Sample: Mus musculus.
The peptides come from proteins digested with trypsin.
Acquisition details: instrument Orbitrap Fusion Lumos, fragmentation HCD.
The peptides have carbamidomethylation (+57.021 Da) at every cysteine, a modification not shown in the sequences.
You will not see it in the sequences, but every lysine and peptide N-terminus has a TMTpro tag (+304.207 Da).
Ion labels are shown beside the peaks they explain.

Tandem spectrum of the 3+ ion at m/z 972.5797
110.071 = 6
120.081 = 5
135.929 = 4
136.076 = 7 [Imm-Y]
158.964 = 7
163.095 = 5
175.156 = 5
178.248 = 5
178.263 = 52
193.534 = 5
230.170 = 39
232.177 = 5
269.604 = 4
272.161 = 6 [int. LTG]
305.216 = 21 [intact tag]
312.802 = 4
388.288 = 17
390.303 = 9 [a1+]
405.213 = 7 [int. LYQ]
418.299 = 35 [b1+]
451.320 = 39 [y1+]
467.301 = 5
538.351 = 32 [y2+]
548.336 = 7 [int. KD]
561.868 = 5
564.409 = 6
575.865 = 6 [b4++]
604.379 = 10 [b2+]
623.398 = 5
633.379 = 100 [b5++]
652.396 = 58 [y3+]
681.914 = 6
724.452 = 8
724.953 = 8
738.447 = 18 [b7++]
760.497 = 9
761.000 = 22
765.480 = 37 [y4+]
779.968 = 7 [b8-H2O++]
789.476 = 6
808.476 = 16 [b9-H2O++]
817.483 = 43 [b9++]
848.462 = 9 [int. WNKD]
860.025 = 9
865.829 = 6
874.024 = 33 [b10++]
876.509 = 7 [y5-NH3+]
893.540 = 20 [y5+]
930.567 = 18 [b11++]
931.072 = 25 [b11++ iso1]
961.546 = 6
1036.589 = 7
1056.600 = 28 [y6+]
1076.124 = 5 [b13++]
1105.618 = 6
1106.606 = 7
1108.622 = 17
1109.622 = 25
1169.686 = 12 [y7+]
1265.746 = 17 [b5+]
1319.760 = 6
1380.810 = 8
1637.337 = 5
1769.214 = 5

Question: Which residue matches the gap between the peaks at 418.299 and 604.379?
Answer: The gap amounts to 186.080; the matching residue is tryptophan (W) at residue mass 186.079.

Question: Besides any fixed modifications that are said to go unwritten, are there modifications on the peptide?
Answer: No, none to report.

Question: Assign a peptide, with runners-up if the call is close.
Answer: {"LWNKDPLTGILYQINSK": "high"}

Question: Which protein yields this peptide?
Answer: Macrophage mannose receptor 1 (Mrc1, Q61830), residues 219 to 235.

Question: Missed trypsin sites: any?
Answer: Missed sites: 1, after K4.

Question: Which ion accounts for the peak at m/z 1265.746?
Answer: The peak at m/z 1265.746 is the ion b5+, which here means the first 5 residues (LWNKD), charge 1+.

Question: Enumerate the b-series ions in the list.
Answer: b1, b2, b4, b5, b7, b9, b10, b11 and b13.